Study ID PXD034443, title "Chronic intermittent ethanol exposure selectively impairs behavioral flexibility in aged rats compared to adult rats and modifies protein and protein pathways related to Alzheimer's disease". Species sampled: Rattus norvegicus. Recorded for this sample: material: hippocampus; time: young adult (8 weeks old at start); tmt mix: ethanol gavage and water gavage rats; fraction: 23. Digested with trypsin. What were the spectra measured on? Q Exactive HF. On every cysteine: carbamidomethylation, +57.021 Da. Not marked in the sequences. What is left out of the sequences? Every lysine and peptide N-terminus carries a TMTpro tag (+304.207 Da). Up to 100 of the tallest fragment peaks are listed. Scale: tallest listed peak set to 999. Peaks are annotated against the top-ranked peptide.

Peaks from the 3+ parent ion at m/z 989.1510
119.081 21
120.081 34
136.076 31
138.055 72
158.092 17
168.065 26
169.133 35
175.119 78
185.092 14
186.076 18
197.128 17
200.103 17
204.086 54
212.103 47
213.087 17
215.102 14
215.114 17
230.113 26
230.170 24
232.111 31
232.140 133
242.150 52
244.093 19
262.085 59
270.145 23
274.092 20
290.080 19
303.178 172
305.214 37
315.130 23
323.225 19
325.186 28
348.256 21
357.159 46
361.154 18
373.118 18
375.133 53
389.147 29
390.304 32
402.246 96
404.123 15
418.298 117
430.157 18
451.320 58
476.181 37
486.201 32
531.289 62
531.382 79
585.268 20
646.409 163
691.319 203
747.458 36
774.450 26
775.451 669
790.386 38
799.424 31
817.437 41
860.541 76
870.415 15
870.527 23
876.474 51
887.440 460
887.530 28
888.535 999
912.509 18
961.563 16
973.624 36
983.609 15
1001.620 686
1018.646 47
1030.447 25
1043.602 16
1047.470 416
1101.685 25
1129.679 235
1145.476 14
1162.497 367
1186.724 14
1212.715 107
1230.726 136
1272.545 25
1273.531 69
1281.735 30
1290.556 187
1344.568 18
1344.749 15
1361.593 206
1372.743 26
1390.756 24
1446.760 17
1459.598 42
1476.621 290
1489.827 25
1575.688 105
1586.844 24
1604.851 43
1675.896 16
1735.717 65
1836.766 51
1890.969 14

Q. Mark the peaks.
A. 158.092 y1-17 | 169.133 internal PV-28 | 175.119 y1 | 197.128 internal PV | 200.103 internal AQ | 212.103 internal QT-18 | 215.102 internal VD | 215.114 y2-17 | 230.113 internal QT | 232.140 y2 | 242.150 internal LQ | 244.093 internal QD | 262.085 internal TC | 290.080 internal CE | 303.178 y3 | 305.214 tag ion | 315.130 internal DAQ | 357.159 internal CPV | 361.154 internal TCV | 373.118 internal DCP | 375.133 internal CVD | 389.147 internal VCE | 390.304 a1 | 402.246 y4 | 404.123 internal QDC | 418.298 b1 | 430.157 internal DAQD | 476.181 internal TCVD | 486.201 internal PVCE | 531.289 y5 | 531.382 b2 | 585.268 internal PVCEV | 646.409 b3 | 691.319 y6 | 747.458 a4 | 775.451 b4 | 790.386 y7 | 860.541 a5 | 870.415 y8-17 | 870.527 b5-18 | 887.440 y8 | 888.535 b5 | 973.624 a6 | 983.609 b6-18 | 1001.620 b6 | 1030.447 y9-17 | 1047.470 y9 | 1101.685 a7 | 1129.679 b7 | 1145.476 y10-17 | 1162.497 y10 | 1212.715 b8-18 | 1230.726 b8 | 1272.545 y11-18 | 1273.531 y11-17 | 1290.556 y11 | 1344.568 y12-17 | 1361.593 y12 | 1372.743 b9-18 | 1390.756 b9 | 1459.598 y13-17 | 1476.621 y13 | 1489.827 b10 | 1575.688 y14 | 1586.844 b11-18 | 1604.851 b11 | 1675.896 b12 | 1735.717 y15 | 1836.766 y16

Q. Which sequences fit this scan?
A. ILDELLQTCVDAQDCPVCEVAGR
Confidence in the match: 0.99

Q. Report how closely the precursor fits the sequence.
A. That is an error of -0.1 ppm, since the calculated m/z is 989.1511.

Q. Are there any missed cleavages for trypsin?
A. Missed sites: 0.

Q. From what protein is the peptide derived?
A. von Willebrand factor (Vwf, F1M957), residues 1182 to 1204.

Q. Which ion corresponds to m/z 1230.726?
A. That peak, m/z 1230.726, is b8: the first 8 residues (ILDELLQT), charge 1+.